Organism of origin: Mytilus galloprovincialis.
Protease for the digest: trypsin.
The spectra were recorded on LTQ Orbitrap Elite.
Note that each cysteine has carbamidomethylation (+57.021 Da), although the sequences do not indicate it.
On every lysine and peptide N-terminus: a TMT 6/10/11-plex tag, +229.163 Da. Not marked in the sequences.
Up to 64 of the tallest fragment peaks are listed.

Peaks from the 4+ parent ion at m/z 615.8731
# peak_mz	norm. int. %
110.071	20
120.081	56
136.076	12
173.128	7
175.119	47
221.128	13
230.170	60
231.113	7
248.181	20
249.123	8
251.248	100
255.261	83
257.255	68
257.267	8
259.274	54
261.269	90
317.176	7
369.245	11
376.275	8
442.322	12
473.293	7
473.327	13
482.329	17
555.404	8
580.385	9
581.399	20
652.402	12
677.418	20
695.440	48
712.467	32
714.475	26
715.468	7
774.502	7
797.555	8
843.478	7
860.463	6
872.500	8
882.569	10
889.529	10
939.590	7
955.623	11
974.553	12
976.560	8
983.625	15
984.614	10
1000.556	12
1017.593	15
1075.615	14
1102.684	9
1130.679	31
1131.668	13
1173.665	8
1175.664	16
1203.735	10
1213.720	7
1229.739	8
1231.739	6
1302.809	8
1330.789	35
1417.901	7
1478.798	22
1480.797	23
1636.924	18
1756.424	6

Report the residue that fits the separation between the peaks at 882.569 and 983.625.
A difference of 101.056 is observed; it matches threonine (T), residue mass 101.048.

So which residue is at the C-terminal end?
Arginine [R].

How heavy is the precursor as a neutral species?
Result 2459.463 Da; calc: (m/z − 1.00728) × 4.

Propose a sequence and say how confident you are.
RLVNIGTFTVLQDKLER [firm]

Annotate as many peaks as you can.
mz,ion
120.081,imm(F)
175.119,y1
230.170,whole tag
482.329,b2-NH3
581.399,b3-NH3
695.440,b4-NH3
712.467,b4
774.502,y4
872.500,y5-NH3
882.569,b6
889.529,y5
955.623,a7
983.625,b7
1000.556,y6-NH3
1017.593,y6
1130.679,b8
1203.735,a9
1213.720,b9-H2O
1229.739,y8
1231.739,b9
1302.809,a10
1330.789,b10

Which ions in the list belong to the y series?
y1, y4, y5, y6 and y8.

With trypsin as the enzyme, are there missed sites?
Uncut after R1 and K14; total 2.

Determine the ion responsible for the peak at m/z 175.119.
m/z 175.119, ion y1, the last residue (R), charge 1+.

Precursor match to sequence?
From the calculated m/z, 615.8730, an error of +0.1 ppm follows.